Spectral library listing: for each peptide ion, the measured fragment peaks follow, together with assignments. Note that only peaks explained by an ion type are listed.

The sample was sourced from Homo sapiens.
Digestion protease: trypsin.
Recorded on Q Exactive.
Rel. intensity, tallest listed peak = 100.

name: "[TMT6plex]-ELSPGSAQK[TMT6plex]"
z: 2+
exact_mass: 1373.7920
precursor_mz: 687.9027
m_z: [230.170, 242.112, 331.217, 359.213, 376.276, 441.208, 444.302, 472.296, 487.306, 504.333, 531.334, 541.321, 559.329, 575.371, 662.403, 719.427, 772.444, 800.435, 816.477, 903.510, 1016.590]
intensity: [100, 4, 29, 69, 23, 4, 15, 30, 5, 12, 13, 6, 33, 11, 8, 12, 7, 7, 42, 12, 7]
ion: ["tag ion", "internal SPG", "a1", "b1", "y1", "internal PGSAQ", "a2", "b2", "y2-NH3", "y2", "a3", "b3-H2O", "b3", "y3", "y4", "y5", "a6", "b6", "y6", "y7", "y8"]
Confidence: 99%

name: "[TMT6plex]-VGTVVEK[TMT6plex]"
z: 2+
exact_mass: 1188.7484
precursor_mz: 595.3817
m_z: [230.170, 240.134, 258.145, 301.244, 329.239, 376.276, 386.260, 459.314, 469.297, 487.308, 505.318, 558.381, 568.366, 586.376, 604.387, 657.451, 685.445, 703.456, 786.492, 804.504, 814.486, 843.515, 861.526]
intensity: [100, 6, 3, 19, 15, 28, 12, 8, 2, 25, 17, 11, 4, 22, 18, 5, 14, 8, 3, 3, 10, 2, 20]
ion: ["tag ion", "internal GTV-H2O", "internal GTV", "a1", "b1", "y1", "b2", "a3", "b3-H2O", "b3", "y2", "a4", "b4-H2O", "b4", "y3", "a5", "b5", "y4", "y5-H2O", "y5", "b6", "y6-H2O", "y6"]
Confidence: 99%

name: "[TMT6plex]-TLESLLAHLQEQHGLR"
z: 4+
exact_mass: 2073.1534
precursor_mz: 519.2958
m_z: [101.071, 102.055, 110.071, 158.092, 173.129, 181.108, 201.123, 209.103, 223.155, 230.170, 251.150, 303.223, 322.187, 331.218, 345.224, 416.307, 426.291, 444.302, 465.257, 482.283, 545.350, 573.345, 593.316, 610.342, 632.381, 642.366, 660.376, 739.384, 745.465, 755.450, 773.460, 849.431, 850.418, 867.442, 886.543, 957.582, 963.500, 980.527, 1094.640, 1100.563, 1117.585, 1188.624]
intensity: [4, 11, 100, 4, 5, 10, 4, 30, 14, 21, 16, 7, 24, 25, 34, 5, 3, 35, 3, 31, 8, 58, 7, 12, 13, 29, 81, 24, 16, 12, 39, 9, 11, 44, 15, 19, 7, 48, 7, 6, 28, 10]
ion: ["imm Q", "imm E", "imm H", "y1-NH3", "internal SL-CO", "internal AH-CO", "internal SL", "internal AH", "internal HL-CO", "tag ion", "internal HL", "a1", "internal LAH", "b1", "y3", "a2", "b2-H2O", "b2", "y4-NH3", "y4", "a3", "b3", "y5-NH3", "y5", "a4", "b4-H2O", "b4", "y6", "a5", "b5-H2O", "b5", "y7-H2O", "y7-NH3", "y7", "b6", "b7", "y8-NH3", "y8", "b8", "y9-NH3", "y9", "y10"]
Confidence: 99%